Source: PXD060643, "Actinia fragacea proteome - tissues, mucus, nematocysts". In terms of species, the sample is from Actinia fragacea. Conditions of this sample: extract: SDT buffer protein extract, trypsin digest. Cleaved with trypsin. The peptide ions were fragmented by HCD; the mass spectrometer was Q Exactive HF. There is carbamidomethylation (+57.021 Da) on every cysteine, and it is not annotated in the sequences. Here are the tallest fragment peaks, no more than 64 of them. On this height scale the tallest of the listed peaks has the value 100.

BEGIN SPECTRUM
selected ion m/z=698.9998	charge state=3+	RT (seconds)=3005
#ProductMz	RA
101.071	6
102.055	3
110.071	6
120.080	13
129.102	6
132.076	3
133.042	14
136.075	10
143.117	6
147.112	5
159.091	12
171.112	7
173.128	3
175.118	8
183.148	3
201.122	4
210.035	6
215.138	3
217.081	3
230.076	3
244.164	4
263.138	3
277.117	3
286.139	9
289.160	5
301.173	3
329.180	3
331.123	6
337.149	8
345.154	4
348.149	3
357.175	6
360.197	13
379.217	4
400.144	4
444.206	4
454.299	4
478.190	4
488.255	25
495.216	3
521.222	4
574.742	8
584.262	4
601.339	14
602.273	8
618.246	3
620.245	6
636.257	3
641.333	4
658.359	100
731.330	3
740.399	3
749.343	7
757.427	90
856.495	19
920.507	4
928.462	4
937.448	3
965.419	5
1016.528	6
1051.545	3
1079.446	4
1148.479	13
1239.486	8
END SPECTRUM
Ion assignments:
| m/z | ion |
|---|---|
| 175.118 | y1 |
| 289.160 | y2 |
| 360.197 | y3 |
| 488.255 | y4 |
| 601.339 | y5 |
| 301.173 | y5++ |
| 658.359 | y6 |
| 757.427 | y7 |
| 379.217 | y7++ |
| 856.495 | y8 |
| 1016.528 | y9 |
| 171.112 | b2 |
| 286.139 | b3 |
| 357.175 | b4 |
| 444.206 | b5 |
| 602.273 | b7 |
| 749.343 | b8 |
| 965.419 | b10 |
| 1239.486 | b12 |
| 641.333 | y6-NH3 |
| 740.399 | y7-NH3 |
| 584.262 | b7-H2O |
| 731.330 | b8-H2O |
| 143.117 | a2 |
| 329.180 | a4 |
| 217.081 | internal TD |
| 230.076 | internal DN |
| 331.123 | internal TDN |
| 478.190 | internal FTDN |
| 101.071 | imm. Q |
| 120.080 | imm. F |
| 133.042 | imm. C(cam) |
Proposed peptide: IGDASSAFTDNCVVGIQANR
Chance of being right: 99%
Modifications: only the fixed ones
Chemical formula: C86H139N27O32S
Precursor error: -1.2 ppm
Protein match: fumarate hydratase (LOC116294387, A0A6P8HN98)
Observed mass: 2093.978 Da
Stretches of unproven order: I1-G2, S6-A7, T9-D10